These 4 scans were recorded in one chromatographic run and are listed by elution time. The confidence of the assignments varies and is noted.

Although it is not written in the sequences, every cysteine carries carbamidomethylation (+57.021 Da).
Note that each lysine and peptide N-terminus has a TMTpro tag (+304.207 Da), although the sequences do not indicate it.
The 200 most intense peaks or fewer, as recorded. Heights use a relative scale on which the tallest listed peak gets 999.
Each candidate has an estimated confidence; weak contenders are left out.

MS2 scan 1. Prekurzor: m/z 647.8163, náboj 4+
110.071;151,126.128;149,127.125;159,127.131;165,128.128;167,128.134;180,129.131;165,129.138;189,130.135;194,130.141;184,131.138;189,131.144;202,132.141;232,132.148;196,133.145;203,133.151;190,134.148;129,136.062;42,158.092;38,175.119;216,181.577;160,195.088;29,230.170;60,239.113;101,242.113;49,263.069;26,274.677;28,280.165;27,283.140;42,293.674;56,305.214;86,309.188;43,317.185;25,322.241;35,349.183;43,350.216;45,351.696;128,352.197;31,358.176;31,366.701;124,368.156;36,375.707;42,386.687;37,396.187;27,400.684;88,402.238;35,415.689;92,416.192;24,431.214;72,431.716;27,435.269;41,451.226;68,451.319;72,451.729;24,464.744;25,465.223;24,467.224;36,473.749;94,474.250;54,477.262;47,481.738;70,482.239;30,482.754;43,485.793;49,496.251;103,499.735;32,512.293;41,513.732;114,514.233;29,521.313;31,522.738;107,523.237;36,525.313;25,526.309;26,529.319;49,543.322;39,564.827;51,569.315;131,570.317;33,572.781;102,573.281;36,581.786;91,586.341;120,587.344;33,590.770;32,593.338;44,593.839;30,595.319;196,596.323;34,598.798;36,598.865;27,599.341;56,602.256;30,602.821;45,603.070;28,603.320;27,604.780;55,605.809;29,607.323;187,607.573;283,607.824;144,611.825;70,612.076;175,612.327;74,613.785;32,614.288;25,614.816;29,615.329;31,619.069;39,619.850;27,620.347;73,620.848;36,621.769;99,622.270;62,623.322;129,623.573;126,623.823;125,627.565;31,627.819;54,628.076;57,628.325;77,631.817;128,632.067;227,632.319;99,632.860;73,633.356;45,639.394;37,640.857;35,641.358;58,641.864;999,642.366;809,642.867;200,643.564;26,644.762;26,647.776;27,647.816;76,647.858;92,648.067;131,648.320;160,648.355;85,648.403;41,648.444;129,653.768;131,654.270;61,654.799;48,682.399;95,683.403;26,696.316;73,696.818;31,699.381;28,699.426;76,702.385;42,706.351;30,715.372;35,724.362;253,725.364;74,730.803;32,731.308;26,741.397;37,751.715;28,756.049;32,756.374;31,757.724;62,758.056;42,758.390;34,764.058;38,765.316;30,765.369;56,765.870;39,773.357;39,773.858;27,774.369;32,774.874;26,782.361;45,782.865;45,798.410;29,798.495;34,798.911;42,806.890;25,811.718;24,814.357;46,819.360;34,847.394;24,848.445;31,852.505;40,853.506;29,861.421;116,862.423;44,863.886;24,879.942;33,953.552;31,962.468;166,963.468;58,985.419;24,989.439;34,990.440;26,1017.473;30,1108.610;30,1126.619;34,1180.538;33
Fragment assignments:
mz,ion
641.86,y13²⁺
642.37,y13²⁺ iso1
132.14,reporter ion
632.07,precursor-CH4SO⁴⁺ iso1
175.12,y1
133.15,reporter ion
131.14,reporter ion
642.87,y13²⁺ iso2
132.15,reporter ion
130.14,reporter ion
133.15,reporter ion
129.14,reporter ion
131.14,reporter ion
130.14,reporter ion
128.13,reporter ion
128.13,reporter ion
129.13,reporter ion
127.13,reporter ion
648.32,precursor⁴⁺ iso2
127.13,reporter ion
126.13,reporter ion
653.77,b8²⁺
648.07,precursor⁴⁺ iso1
569.32,y5-NH3
134.15,reporter ion
623.32,precursor-H3PO4⁴⁺
631.82,precursor-CH4SO⁴⁺
623.57,precursor-H3PO4⁴⁺ iso1
623.82,precursor-H3PO4⁴⁺ iso2
366.70,b4-H3PO4²⁺
586.34,y5
513.73,b6-H2O²⁺
522.74,b6²⁺
632.32,precursor-CH4SO⁴⁺ iso2
682.40,y6-NH3
473.75,b6-H3PO4²⁺
415.69,b4²⁺
305.21,tag ion
647.82,precursor⁴⁺
699.43,y6
632.86,y13-H2O²⁺
654.27,b8²⁺ iso1
293.67,y5²⁺
604.78,b8-H3PO4²⁺
474.25,b6-H3PO4²⁺ iso1
564.83,y11²⁺
529.32,y4
242.11,internal-PGS
485.79,y9²⁺
633.36,y13-H2O²⁺ iso1
350.22,y6²⁺
593.34,y12²⁺
309.19,b3-H3PO4²⁺
512.29,y4-NH3
435.27,y8²⁺
852.51,y8-NH3
158.09,y1-NH3
523.24,b6²⁺ iso1
798.50,y7
570.32,y5-NH3 iso1
587.34,y5 iso1
879.94,y17²⁺
730.80,b10²⁺
521.31,y10²⁺
358.18,b3²⁺
953.55,y9-NH3
765.32,b11-H2O²⁺
706.35,y20³⁺
593.84,y12²⁺ iso1
514.23,b6-H2O²⁺ iso1
853.51,y8-NH3 iso1
699.38,y14²⁺
683.40,y6-NH3 iso1
644.76,b8-H2O²⁺
643.56,precursor-NH3⁴⁺
731.31,b10²⁺ iso1
416.19,b4²⁺ iso1
465.22,b5²⁺
Match: S(+79.97)RSDVDM(+15.99)DPGSATAVLGPTRR (60%); alternatively SRS(+79.97)DVDM(+15.99)DPGSATAVLGPTRR (40%)
The doubt is over which residue is modified.

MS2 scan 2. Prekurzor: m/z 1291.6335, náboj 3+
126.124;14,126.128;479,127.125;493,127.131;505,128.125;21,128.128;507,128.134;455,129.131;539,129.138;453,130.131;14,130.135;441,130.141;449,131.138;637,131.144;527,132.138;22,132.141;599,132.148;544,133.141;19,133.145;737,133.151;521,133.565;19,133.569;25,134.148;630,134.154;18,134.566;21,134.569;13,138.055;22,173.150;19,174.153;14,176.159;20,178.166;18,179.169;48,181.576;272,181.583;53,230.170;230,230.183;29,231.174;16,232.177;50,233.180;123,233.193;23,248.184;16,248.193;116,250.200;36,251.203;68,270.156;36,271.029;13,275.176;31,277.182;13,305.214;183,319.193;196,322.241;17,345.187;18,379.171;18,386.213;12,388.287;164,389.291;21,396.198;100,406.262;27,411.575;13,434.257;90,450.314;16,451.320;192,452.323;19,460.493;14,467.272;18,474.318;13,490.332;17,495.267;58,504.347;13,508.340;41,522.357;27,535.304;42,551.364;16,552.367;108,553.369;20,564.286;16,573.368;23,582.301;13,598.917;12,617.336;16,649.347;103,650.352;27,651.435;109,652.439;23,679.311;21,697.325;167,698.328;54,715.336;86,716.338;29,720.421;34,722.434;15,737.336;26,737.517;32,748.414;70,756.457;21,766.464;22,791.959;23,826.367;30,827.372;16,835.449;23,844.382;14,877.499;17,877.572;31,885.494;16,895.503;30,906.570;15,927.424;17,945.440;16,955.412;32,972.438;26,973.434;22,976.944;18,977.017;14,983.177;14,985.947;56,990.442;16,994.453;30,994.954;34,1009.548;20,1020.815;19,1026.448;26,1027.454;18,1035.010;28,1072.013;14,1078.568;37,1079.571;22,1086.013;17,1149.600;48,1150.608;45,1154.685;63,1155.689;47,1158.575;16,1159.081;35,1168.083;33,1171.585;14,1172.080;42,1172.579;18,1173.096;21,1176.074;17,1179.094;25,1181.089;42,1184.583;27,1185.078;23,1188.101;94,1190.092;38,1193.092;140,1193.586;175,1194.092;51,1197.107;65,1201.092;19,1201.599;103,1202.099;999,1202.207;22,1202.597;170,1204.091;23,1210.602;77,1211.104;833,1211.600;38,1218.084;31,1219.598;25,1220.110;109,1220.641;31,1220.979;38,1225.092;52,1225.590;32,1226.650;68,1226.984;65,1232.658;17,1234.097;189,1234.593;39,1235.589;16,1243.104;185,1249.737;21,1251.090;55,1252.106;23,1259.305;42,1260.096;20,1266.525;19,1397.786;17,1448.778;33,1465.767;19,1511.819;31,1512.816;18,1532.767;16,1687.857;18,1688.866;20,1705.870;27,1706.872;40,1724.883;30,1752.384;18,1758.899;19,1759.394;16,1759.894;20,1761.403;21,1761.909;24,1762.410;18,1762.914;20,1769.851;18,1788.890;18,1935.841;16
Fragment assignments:
mz,ion
133.15,reporter ion
131.14,reporter ion
134.15,reporter ion
132.14,reporter ion
132.15,reporter ion
129.13,reporter ion
131.14,reporter ion
133.15,reporter ion
128.13,reporter ion
127.13,reporter ion
127.13,reporter ion
126.13,reporter ion
128.13,reporter ion
129.14,reporter ion
130.14,reporter ion
130.14,reporter ion
451.32,y1
305.21,tag ion
651.44,y3
552.37,y2
649.35,b3
434.26,b1
748.41,b4
1149.60,y8-H3PO4
1150.61,y8-H3PO4 iso1
535.30,b2
1078.57,y7-H3PO4
720.42,a4
1511.82,b8
895.50,y5
406.26,a1
650.35,b3 iso1
835.45,b5
652.44,y3 iso1
132.14,reporter ion
766.46,y4
1079.57,y7-H3PO4 iso1
128.13,reporter ion
1249.74,b6-H2O
1009.55,y6
553.37,y2 iso1
452.32,y1 iso1
133.14,reporter ion
134.15,reporter ion
1512.82,b8 iso1
877.50,y5-H2O
126.12,reporter ion
130.13,reporter ion
Match: ETNVSKEDT(+79.97)DQEEKAS(+79.97)NEDVTK (90%)
Matched intensity: 56%
Cleavages seen: 12 of 21

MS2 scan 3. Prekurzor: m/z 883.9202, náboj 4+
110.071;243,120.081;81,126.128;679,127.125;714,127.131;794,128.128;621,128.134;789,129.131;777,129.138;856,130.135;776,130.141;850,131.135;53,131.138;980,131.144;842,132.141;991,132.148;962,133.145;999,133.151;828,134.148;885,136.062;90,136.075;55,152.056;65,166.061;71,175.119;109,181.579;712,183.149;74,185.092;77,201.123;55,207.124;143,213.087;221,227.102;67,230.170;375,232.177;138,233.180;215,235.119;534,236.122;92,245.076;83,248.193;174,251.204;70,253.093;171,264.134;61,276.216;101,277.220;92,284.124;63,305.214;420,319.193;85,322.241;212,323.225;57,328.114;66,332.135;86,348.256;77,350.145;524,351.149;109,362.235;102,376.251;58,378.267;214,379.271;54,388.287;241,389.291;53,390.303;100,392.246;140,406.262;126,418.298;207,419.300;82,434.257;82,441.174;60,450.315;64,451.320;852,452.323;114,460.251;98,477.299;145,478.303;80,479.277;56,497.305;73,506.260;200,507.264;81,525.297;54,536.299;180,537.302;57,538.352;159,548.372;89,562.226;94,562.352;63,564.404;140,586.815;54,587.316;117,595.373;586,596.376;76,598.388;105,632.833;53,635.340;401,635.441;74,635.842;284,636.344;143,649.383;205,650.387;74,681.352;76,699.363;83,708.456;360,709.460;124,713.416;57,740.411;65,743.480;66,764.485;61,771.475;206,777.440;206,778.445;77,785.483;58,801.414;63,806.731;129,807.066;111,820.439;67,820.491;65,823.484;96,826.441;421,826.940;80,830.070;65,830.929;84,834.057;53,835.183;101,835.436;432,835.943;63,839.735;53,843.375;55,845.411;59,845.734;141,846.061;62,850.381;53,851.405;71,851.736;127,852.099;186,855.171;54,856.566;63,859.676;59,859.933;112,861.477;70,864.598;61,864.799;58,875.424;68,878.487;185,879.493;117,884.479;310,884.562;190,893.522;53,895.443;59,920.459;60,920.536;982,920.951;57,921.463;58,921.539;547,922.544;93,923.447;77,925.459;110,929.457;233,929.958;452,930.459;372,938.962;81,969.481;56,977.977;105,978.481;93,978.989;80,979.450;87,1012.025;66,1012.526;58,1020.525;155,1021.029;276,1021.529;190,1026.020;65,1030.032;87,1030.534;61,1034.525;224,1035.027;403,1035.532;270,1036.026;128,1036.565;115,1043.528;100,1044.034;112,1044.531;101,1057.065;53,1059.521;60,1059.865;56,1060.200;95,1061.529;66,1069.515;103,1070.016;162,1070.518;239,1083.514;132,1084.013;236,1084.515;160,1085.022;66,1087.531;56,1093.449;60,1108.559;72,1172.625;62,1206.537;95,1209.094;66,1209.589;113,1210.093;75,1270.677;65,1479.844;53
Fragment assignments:
mz,ion
133.15,reporter ion
132.14,reporter ion
920.54,y6
131.14,reporter ion
132.15,reporter ion
134.15,reporter ion
129.14,reporter ion
451.32,y1
130.14,reporter ion
131.14,reporter ion
133.15,reporter ion
127.13,reporter ion
128.13,reporter ion
129.13,reporter ion
130.14,reporter ion
127.13,reporter ion
126.13,reporter ion
128.13,reporter ion
595.37,y3
921.54,y6 iso1
350.15,internal-PHD
305.21,tag ion
635.34,y9²⁺
708.46,y4
635.84,y9²⁺ iso1
110.07,imm H
1084.01,b17-H3PO4²⁺ iso1
777.44,b5
649.38,b4
878.49,b6
536.30,b3
1084.52,b17-H3PO4²⁺ iso2
538.35,y2
636.34,y9²⁺ iso2
392.25,b1
1083.51,b17-H3PO4²⁺
709.46,y4 iso1
879.49,b6 iso1
452.32,y1 iso1
351.15,internal-PHD iso1
823.48,y5
1206.54,y18-NH3²⁺
562.23,internal-PHDPD
922.54,y6 iso2
778.45,b5 iso1
596.38,y3 iso1
650.39,b4 iso1
328.11,internal-DPD
1085.02,b17-H3PO4²⁺ iso3
740.41,y11²⁺
1172.63,y8
537.30,b3 iso1
479.28,b2
586.82,y8²⁺
131.14,reporter ion
Match: SSGLQTPECLS(+79.97)REGS(+79.97)PIPHDPDLGSK (85%); alternatively SSGLQT(+79.97)PECLSREGS(+79.97)PIPHDPDLGSK (10%)
The doubt is over which residue is modified.
Matched intensity: 56%
Cleavages seen: 15 of 25

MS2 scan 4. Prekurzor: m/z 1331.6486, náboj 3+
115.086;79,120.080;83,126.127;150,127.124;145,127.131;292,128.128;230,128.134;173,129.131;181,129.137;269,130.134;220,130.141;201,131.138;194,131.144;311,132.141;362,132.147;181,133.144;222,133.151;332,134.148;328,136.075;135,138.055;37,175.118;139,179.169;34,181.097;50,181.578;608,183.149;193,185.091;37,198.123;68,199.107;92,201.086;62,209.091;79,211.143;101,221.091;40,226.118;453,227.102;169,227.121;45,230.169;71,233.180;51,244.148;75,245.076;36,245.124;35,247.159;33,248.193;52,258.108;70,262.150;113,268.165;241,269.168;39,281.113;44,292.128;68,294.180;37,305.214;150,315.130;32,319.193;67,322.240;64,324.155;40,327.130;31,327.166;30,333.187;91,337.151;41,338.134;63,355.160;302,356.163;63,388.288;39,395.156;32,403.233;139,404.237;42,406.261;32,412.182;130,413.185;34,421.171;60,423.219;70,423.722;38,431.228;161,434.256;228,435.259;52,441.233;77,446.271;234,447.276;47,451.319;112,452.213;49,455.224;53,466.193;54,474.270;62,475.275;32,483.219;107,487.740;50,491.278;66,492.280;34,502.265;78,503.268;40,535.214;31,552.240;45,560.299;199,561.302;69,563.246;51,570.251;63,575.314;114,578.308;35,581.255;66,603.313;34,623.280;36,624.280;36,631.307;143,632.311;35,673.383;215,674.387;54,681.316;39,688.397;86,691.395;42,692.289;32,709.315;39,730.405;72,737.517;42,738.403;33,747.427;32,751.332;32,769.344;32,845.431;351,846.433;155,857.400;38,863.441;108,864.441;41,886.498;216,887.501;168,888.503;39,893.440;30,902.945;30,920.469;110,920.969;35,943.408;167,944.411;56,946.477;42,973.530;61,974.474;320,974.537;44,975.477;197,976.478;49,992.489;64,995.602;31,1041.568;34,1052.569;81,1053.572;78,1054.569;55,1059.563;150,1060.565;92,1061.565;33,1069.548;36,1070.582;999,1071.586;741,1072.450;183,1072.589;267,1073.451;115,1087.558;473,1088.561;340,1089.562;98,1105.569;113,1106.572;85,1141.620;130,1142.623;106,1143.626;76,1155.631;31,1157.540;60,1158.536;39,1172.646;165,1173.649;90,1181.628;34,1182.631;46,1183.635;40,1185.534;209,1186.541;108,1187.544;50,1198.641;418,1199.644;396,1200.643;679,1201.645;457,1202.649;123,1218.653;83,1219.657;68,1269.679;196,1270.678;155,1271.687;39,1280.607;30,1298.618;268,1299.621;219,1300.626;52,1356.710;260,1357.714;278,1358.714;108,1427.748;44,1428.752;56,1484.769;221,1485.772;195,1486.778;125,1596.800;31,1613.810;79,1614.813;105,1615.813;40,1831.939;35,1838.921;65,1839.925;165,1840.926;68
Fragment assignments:
mz,ion
1070.58,y10
1071.59,y10 iso1
1200.64,b9-H3PO4
1087.56,b8-H3PO4
1201.65,b9-H3PO4 iso1
226.12,internal-PQ
1198.64,y12
1199.64,y12 iso1
132.14,reporter ion
845.43,b6-H3PO4
1088.56,b8-H3PO4 iso1
133.15,reporter ion
134.15,reporter ion
974.47,b7-H3PO4
131.14,reporter ion
355.16,internal-EPQ
127.13,reporter ion
1357.71,y14 iso1
129.14,reporter ion
1298.62,b9
1072.59,y10 iso2
1356.71,y14
268.17,internal-PLG
446.27,y4
128.13,reporter ion
434.26,b1
133.14,reporter ion
1484.77,y16
130.13,reporter ion
1299.62,b9 iso1
886.50,y8
673.38,b4-H3PO4
1185.53,b8
130.14,reporter ion
560.30,b3-H3PO4
975.48,b7-H3PO4 iso1
1269.68,y13
1485.77,y16 iso1
131.14,reporter ion
183.15,internal-LP-CO
1072.45,b7
129.13,reporter ion
132.15,reporter ion
128.13,reporter ion
227.10,internal-EP
887.50,y8 iso1
943.41,b6
431.23,internal-PLGY
846.43,b6-H3PO4 iso1
1270.68,y13 iso1
126.13,reporter ion
305.21,tag ion
127.12,reporter ion
631.31,internal-PLGYAE
175.12,y1
136.08,imm Y
412.18,internal-PQEG
1141.62,y11
1486.78,y16 iso2
1202.65,b9-H3PO4 iso2
1073.45,b7 iso1
575.31,y5
262.15,y2
1186.54,b8 iso1
1358.71,y14 iso2
483.22,internal-PQEGA
1142.62,y11 iso1
1614.81,y17 iso1
211.14,internal-LP
1089.56,b8-H3PO4 iso2
199.11,internal-PT
333.19,y3
688.40,y6
1052.57,y10-H2O
1613.81,y17
209.09,internal-EP-H2O
502.27,internal-PLGYA
1053.57,y10-H2O iso1
441.23,internal-PTLE
1143.63,y11 iso2
730.41,b5-H3PO4
258.11,internal-QE
561.30,b3-H3PO4 iso1
292.13,internal-GYA
198.12,internal-PQ-CO
581.26,internal-PEPQE
491.28,b2
1838.92,y19
570.25,internal-PQEGAS
356.16,internal-EPQ iso1
201.09,internal-AE
973.53,y9
1157.54,a8
421.17,internal-GYAE
944.41,b6 iso1
1428.75,y15 iso1
1054.57,y10-H2O iso2
674.39,b4-H3PO4 iso1
1300.63,b9 iso2
435.26,b1 iso1
181.10,internal-PT-H2O
1187.54,b8 iso2
452.21,internal-PEPQ
976.48,b7-H3PO4 iso2
447.28,y4 iso1
227.12,internal-PQ iso1
1427.75,y15
974.54,y9 iso1
337.15,internal-EPQ-H2O
503.27,internal-PLGYA iso1
324.16,internal-PEP
221.09,internal-GY
1615.81,y17 iso2
1158.54,a8 iso1
1271.69,y13 iso2
269.17,internal-PLG iso1
888.50,y8 iso2
185.09,internal-PS
245.08,internal-DE
245.12,y2-NH3
632.31,internal-PLGYAE iso1
413.19,internal-PQEG iso1
492.28,b2 iso1
315.13,internal-QEG
406.26,a1
1280.61,b9-H2O
Match: EGS(+79.97)LGDELLPLGYAEPEPQEGASAGAPSPTLELASR (99%)
Matched intensity: 81%
Cleavages seen: 23 of 35

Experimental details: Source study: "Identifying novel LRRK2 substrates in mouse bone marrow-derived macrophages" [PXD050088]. Biological source: Mus musculus. Cells lysed in urea buffer, reduced, alkylated, digested with LysC and trypsin, TMTpro 16-plex labelled and pooled. Phosphopeptides enriched by sequential metal oxide affinity chromatography (SMOAC), basic reversed-phase fractionated, analysed on an Orbitrap Eclipse with HCD MS2 or SPS MS3. Sample conditions: material: bone marrow-derived macrophages. Proteolysis was carried out with trypsin. Spectra were recorded on Orbitrap Eclipse using HCD fragmentation.